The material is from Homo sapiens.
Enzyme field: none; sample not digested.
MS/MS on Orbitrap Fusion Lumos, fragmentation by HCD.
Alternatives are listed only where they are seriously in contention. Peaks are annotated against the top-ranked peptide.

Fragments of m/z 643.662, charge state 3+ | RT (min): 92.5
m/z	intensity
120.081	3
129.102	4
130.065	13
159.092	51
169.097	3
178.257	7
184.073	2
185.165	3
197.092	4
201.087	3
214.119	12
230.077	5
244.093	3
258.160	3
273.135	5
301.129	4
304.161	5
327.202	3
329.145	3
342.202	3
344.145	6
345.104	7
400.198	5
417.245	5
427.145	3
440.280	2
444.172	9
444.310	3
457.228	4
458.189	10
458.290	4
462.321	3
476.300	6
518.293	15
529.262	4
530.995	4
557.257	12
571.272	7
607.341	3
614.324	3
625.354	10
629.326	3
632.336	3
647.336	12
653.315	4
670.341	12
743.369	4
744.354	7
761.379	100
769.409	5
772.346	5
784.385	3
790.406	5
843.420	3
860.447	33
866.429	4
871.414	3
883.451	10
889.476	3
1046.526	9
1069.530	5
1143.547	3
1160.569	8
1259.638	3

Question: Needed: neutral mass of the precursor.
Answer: Take the m/z, subtract 1.00728, multiply what remains by 3, and you get 1927.964 Da.

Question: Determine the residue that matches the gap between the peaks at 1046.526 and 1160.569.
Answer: Gap: 114.043 | Match: asparagine (N) | Residue mass: 114.043

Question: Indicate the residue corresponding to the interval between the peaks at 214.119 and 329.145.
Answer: Subtraction gives 115.026, which matches the residue mass of aspartate (D) (115.027).

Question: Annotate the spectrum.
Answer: y2 +RE = 304.161, y3 +L = 417.245, y4 +T = 518.293, y5 +E = 647.336, y6 +N = 761.379, y7 +V = 860.447, y8 +W = 1046.526, y9 +N = 1160.569, y10 +V = 1259.638, b2 +VN = 214.119, b3 +D = 329.145, b4 +D = 444.172, b5 +I = 557.257, b6 +I = 670.341, b7 +V = 769.409, b8 +N = 883.451, b9 +W = 1069.530, y5-H2O = 629.326, y6-H2O = 743.369, y6-NH3 = 744.354, y7-NH3 = 843.420, y9-NH3 = 1143.547, b2-NH3 = 197.092, b4-NH3 = 427.145, b6-NH3 = 653.315, b8-NH3 = 866.429, a5 = 529.262, int. ND = 230.077, int. NE = 244.093, int. NW-CO = 273.135, int. NW = 301.129, int. IVN = 327.202, int. DII = 342.202, int. DDI = 344.145, int. NDD = 345.104, int. VNW = 400.198, int. DDII = 457.228, int. NDDI = 458.189, imm(W) = 159.092

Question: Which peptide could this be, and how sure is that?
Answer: VNDDIIVNWVNETLRE (confidence 0.99)

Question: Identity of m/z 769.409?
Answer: The signal at m/z 769.409 corresponds to b7, namely the first 7 residues (VNDDIIV), charge 1+.

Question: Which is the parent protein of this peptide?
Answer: Plastin-2 (LCP1, P13796), residues 516 to 531.

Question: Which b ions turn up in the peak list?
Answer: b2, b3, b4, b5, b6, b7, b8 and b9.

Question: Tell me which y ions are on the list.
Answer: y2, y3, y4, y5, y6, y7, y8, y9 and y10.